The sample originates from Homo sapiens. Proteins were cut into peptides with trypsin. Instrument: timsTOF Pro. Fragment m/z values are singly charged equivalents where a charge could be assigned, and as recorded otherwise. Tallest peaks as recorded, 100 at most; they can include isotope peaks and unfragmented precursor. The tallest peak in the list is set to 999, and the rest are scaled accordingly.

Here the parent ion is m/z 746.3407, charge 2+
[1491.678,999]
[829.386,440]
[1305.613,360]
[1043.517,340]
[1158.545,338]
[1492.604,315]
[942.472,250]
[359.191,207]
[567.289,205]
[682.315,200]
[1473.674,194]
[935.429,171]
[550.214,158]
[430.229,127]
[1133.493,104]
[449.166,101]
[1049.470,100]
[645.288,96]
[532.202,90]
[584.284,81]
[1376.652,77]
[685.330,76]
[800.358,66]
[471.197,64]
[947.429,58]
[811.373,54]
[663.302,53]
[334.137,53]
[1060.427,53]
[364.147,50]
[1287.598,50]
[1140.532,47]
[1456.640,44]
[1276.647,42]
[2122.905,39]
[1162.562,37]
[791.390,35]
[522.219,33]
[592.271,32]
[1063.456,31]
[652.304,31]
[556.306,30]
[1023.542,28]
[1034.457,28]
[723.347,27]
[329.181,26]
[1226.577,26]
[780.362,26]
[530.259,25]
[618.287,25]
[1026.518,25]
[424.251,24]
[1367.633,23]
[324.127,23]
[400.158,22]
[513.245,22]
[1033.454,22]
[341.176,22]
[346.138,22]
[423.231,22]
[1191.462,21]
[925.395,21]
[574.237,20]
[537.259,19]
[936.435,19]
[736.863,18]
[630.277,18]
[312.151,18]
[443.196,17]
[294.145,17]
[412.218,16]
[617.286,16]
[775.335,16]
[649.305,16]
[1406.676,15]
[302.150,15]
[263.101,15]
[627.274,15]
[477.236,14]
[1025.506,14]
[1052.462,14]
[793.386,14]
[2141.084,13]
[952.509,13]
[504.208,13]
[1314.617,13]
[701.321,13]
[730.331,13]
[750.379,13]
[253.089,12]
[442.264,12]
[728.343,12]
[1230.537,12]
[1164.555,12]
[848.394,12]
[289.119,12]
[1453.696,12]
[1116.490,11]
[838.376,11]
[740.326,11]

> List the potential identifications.
1. DAFDTLFDHAPDK (confidence 0.99)

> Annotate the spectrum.
263.101 -> internal-FD; 334.137 -> b3; 346.138 -> internal-FDT-H2O; 359.191 -> y3; 364.147 -> internal-FDT; 412.218 -> y4-H2O; 430.229 -> y4; 449.166 -> b4; 471.197 -> internal-FDHA; 477.236 -> internal-FDTL; 513.245 -> internal-LFDH; 522.219 -> a5; 532.202 -> b5-H2O; 550.214 -> b5; 567.289 -> y5; 645.288 -> b6-H2O; 663.302 -> b6; 682.315 -> y6; 811.373 -> y7-H2O; 829.386 -> y7; 925.395 -> b8; 942.472 -> y8; 1025.506 -> y9-H2O; 1043.517 -> y9; 1133.493 -> b10; 1140.532 -> y10-H2O; 1158.545 -> y10; 1230.537 -> b11; 1287.598 -> y11-H2O; 1305.613 -> y11; 1376.652 -> y12; 1491.678 -> precursor

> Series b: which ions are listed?
b3, b4, b5, b6, b8, b10 and b11.

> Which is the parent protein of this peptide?
Alpha-parvin (PARVA, Q9NVD7), residues 248 to 260 (other genes whose proteins hold it: 1).